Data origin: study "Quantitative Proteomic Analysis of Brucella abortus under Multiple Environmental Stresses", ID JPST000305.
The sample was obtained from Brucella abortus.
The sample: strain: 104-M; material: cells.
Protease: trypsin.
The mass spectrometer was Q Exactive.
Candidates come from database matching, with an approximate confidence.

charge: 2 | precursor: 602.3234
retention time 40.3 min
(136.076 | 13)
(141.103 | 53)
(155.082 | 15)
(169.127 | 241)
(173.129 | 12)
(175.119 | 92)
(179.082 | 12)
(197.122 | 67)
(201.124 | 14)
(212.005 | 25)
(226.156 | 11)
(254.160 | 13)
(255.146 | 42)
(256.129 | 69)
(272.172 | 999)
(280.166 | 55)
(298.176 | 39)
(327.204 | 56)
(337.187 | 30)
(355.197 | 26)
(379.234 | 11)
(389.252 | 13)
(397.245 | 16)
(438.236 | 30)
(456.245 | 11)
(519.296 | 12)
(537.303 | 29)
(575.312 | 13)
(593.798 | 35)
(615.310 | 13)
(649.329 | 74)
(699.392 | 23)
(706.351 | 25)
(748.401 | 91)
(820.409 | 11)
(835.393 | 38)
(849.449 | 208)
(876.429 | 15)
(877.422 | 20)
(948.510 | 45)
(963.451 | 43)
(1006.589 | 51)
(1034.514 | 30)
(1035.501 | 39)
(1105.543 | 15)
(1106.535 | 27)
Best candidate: TGPVTVVYDPR, 99%
Elemental formula: C54H86N14O17; Calculated mass: 1202.6295 Da; Backbone bonds with an ion: 6 of 10; From protein: PmbA (pmbA, Q579N4); Neutral mass: 1202.632 Da; Order taken from the database: T1-P3, V7-D9
Fragment assignments: 136.076: imm(Y), 155.082: GP internal, 173.129: VT-CO internal, 175.119: y1, 201.124: VT internal, 254.160: y2-H2O, 255.146: y2-NH3, 256.129: b3, 272.172: y2, 280.166: PVT-H2O internal, 298.176: PVT internal, 327.204: a4, 337.187: b4-H2O, 355.197: b4, 397.245: PVTV internal, 438.236: b5-H2O, 456.245: b5, 537.303: b6-H2O, 649.329: y5, 748.401: y6, 849.449: y7, 948.510: y8
Likely interfering peptide: QLQEMADTLR (2+), giving 389.252: y3, 575.312: y5, 706.351: y6, 835.393: y7, 963.451: y8